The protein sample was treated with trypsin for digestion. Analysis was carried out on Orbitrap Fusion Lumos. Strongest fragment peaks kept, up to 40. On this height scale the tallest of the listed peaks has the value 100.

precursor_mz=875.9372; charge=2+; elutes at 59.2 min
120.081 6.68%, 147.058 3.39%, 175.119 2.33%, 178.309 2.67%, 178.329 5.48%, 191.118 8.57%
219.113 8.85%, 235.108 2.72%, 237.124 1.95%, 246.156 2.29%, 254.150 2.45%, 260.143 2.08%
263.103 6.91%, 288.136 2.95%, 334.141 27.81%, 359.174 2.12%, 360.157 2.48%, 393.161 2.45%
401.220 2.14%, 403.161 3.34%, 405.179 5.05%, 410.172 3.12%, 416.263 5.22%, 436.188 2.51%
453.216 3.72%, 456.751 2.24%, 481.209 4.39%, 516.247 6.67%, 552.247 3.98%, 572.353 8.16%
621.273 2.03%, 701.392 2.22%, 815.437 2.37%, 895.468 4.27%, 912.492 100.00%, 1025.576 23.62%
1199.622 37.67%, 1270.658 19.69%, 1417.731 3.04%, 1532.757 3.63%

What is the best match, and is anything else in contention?
AFDFAC[+71.0371]LPNEGVGLAR
Confidence: 99%

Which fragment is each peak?
imm(F) 120.08
y1 175.12
a2 191.12
b2 219.11
int FD-CO 235.11
y2 246.16
int C[+71.0371]L-CO 260.14
int FD 263.10
int C[+71.0371]L 288.14
b3 334.14
int AC[+71.0371]L 359.17
int FAC[+71.0371] 393.16
int FDF 410.17
y4 416.26
a4 453.22
y9(2+) 456.75
b4 481.21
b5 552.25
y6 572.35
y7 701.39
y8 815.44
y9-NH3 895.47
y9 912.49
y10 1025.58
y11 1199.62
y12 1270.66
y13 1417.73
y14 1532.76

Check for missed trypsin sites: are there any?
It has none.

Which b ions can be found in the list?
b2, b3, b4 and b5.

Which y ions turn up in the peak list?
y1, y2, y4, y6, y7, y8, y9, y10, y11, y12, y13 and y14.